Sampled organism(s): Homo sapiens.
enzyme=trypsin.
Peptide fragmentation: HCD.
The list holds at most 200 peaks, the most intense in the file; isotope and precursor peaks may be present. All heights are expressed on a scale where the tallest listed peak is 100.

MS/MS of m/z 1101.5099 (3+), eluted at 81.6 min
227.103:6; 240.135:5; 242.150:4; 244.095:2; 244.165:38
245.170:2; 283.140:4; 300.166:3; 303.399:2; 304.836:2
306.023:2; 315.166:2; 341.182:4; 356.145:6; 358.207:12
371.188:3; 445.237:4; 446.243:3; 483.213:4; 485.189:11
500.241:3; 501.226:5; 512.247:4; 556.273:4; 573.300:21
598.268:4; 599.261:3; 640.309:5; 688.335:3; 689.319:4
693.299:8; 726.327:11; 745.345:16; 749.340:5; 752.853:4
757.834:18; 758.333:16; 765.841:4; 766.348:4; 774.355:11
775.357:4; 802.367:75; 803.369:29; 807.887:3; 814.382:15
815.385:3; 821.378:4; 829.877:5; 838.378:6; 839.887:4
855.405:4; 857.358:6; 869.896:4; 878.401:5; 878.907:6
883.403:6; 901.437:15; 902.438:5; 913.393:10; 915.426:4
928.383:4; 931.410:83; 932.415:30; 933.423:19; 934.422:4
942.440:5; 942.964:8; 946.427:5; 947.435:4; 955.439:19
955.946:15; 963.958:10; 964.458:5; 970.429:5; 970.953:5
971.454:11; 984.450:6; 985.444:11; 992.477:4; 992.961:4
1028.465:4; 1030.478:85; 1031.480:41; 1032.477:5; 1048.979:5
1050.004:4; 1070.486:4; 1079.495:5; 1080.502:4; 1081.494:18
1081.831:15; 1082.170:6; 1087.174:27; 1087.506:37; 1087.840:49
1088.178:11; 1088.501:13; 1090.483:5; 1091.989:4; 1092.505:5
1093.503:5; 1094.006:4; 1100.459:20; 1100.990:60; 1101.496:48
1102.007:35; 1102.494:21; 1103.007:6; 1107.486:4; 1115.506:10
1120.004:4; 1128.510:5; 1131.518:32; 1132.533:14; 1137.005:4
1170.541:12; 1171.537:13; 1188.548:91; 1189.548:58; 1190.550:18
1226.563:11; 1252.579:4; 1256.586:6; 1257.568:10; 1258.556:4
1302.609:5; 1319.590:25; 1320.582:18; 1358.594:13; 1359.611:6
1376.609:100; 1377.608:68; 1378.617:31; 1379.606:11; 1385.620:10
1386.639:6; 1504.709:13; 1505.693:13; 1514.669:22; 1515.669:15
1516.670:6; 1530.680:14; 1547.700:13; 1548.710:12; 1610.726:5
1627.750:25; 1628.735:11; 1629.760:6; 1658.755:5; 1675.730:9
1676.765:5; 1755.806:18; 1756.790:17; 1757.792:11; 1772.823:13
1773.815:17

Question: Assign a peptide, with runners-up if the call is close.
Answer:
1. GSLGSQGAKDEPEEELQK(carb)GMGTVEGGDQSNPK - confident, 99%

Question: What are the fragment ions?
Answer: y14 1376.609, y12 1188.548, b11 1030.478, y9 931.410, y8 802.367, y14 iso1 1377.608, y12 iso1 1189.548, b11 iso1 1031.480, y2 244.165, y11 1131.518, y14 iso2 1378.617, y9 iso1 932.415, y8 iso1 803.369, y13 1319.590, b16 1627.750, b15 1514.669, y5 573.300, y9 iso2 933.423, b18-NH3^2 955.439, b17 1755.806, y13 iso1 1320.582, b15^2 757.834, y12 iso2 1190.550, b15^2 iso1 758.333, y7 745.345, b15 iso1 1515.669, b18-NH3^2 iso1 955.946, b16^2 814.382, b10 901.437, y15-NH3 1530.680, y15 1547.700, y12-NH3 1171.537, y14-H2O 1358.594, y15 iso1 1548.710, y12-H2O 1170.541, y3 358.207, internal-PEEELQ 726.327, y15^2 774.355, internal-EPEE 485.189, b18^2 963.958, b14 1385.620, y9-H2O 913.393, b14^2 693.299, b17^2 iso1 878.907, b13 1256.586, internal-EP 227.103, y16^2 838.378, b15 iso2 1516.670, internal-EPE 356.145, b8-H2O 640.309, b18^2 iso1 964.458, b11 iso2 1032.477, b16-NH3 1610.726, b3-H2O 240.135, b17^2 878.401, y16-NH3^2 829.877, b10 iso1 902.438, y20-H2O^2 1079.495, b20-H2O^2 1048.979, b22-NH3^2 1128.510, y16-NH3 1658.755, internal-LQ 242.150, y5-NH3 556.273, y15-NH3^2 765.841, y3-NH3 341.182, b22^2 1137.005, b17-NH3^2 869.896, internal-PEEEL 598.268, y4 445.237, y15-NH3^2 iso1 766.348, b19^2 992.477, b6-H2O 512.247, y9 iso3 934.422, y6 688.335, internal-QK(carb) 300.166, b4 315.166, y2 iso1 245.170

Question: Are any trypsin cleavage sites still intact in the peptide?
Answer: 1, after K9.

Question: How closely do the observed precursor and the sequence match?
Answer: The mass error is +2.2 ppm, as the calculated m/z is 1101.5074.

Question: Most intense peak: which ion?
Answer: m/z: 1376.609 | Ion: y14 | Description: the last 14 residues (GMGTVEGGDQSNPK), charge 1+